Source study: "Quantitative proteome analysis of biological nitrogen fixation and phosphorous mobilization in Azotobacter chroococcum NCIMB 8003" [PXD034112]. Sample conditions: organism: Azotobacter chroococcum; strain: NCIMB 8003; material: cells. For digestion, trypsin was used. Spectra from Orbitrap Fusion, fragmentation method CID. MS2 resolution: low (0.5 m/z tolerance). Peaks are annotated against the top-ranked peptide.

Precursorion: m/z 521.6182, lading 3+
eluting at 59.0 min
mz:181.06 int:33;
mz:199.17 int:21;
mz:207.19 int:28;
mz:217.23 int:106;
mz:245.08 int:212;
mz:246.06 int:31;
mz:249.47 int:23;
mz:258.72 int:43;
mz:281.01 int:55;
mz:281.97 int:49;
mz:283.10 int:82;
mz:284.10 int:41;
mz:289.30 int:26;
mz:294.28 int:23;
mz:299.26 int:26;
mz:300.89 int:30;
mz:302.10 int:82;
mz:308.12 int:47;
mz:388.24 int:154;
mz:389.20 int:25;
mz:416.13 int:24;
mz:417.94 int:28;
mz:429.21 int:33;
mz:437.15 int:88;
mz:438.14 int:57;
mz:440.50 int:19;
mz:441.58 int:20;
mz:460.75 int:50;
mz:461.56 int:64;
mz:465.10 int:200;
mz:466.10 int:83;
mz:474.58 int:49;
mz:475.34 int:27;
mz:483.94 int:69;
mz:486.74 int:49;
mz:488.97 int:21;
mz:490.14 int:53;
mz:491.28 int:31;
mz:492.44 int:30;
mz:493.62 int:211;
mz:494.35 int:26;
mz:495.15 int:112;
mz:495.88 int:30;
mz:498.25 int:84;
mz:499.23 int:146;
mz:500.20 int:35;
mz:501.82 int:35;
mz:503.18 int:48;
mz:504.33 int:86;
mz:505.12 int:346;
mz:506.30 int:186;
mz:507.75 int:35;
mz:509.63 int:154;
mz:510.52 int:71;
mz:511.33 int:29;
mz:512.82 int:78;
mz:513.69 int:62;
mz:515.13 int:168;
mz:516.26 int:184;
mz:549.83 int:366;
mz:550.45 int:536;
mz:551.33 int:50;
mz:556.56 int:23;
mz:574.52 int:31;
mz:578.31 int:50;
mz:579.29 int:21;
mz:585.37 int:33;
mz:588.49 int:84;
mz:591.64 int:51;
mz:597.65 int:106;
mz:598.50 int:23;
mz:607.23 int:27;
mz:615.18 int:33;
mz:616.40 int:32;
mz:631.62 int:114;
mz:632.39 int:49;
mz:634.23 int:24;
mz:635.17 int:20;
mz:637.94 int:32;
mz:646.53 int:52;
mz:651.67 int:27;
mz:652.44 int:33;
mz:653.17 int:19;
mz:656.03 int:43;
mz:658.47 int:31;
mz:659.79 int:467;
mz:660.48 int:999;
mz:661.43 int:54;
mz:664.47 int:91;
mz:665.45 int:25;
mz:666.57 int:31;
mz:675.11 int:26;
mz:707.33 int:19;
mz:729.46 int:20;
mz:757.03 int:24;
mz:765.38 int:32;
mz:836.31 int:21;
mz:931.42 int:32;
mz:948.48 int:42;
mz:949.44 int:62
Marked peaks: b2 = 245.08 | b3 = 302.10 | y3 = 388.24 | y3 isotope = 389.20 | a4 = 437.15 | b4 = 465.10 | b4 isotope = 466.10 | y8++ = 493.62 | y4-H2O = 498.25 | y4-NH3 = 499.23 | y4-NH3 isotope = 500.20 | y4 = 516.26 | y9++ = 549.83 | b5 = 578.31 | b10++ = 588.49 | y10++ = 631.62 | y11++ = 659.79 | b6 = 707.33 | b8 = 948.48
Putative peptide: DEGYIEKLVQVNR
Estimated confidence: firm, 99%
Alternatives: none in contention
Elemental formula: C68H111N19O23 | Mass error: +14.5 ppm | Share of listed intensity explained: 33% | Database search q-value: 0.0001 | Measured neutral mass: 1561.833 Da | Residues whose order the peaks leave open: D1-E2, K7-L8, V11-R13